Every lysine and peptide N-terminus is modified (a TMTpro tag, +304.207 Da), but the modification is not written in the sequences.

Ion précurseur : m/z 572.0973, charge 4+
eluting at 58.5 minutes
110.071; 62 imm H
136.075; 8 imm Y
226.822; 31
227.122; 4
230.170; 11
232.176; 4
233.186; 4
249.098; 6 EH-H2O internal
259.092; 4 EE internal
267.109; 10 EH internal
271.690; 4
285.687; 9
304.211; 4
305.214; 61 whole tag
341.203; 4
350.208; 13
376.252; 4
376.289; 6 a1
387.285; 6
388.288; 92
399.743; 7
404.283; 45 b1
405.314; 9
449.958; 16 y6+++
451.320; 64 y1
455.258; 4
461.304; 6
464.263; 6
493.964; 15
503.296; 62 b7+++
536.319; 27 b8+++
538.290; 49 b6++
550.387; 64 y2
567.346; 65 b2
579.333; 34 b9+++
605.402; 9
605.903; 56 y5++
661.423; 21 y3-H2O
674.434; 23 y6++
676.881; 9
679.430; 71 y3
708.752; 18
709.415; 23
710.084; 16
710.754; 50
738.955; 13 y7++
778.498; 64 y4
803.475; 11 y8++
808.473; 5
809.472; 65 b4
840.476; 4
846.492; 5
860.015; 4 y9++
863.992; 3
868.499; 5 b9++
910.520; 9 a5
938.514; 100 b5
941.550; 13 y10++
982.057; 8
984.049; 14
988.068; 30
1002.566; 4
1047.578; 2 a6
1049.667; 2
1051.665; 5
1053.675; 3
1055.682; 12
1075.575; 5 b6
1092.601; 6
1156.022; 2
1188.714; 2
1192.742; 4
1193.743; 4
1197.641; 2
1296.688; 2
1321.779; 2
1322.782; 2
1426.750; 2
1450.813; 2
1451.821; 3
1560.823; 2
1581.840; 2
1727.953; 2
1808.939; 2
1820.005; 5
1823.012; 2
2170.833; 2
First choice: VYLEEHKVEVK
Match confidence: 0.99
PTMs: only the fixed ones
Chemical formula: C87[13C]21H176N18[15N]6O28
Error: -0.5 ppm
Share of listed intensity explained: 67%
Backbone bonds with an ion: 10 of 10
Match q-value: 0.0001
Neutral mass: 2284.360 Da

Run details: Protein digestion was performed with trypsin. Mass spectrometer used: Orbitrap Fusion Lumos.